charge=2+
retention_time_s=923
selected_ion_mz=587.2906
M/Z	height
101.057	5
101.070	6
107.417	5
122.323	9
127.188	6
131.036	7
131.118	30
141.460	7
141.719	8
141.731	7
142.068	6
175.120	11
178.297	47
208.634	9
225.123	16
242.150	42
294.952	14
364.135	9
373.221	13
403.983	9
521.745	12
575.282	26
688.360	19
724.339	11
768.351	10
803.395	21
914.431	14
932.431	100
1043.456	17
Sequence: IQEDLSDTPR
Probability correct: 99%
Other contenders: none found
Mods: none
Molecular formula: C48H80N14O20
Calculated mass: 1172.5673 Da
Mass error: -0.6 ppm
Backbone bonds with an ion: 6 of 9
Precursor neutral mass: 1172.567 Da
Residues whose order the peaks leave open: I1-Q2, S6-D7, T8-P9
Identified fragments: immonium Q at 101.070; y1 at 175.120; b2-NH3 at 225.123; b2 at 242.150; y3 at 373.221; y9-H2O++ at 521.745; y5 at 575.282; y6 at 688.360; y7 at 803.395; y8-H2O at 914.431; y8 at 932.431; y9-NH3 at 1043.456

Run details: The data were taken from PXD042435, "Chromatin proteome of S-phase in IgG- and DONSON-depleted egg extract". This one is from Xenopus laevis. Sample conditions: material: egg extract replicating chromatin; fraction: band 02. Proteolysis was carried out with trypsin. The experiment used Orbitrap Fusion Lumos as its mass spectrometer.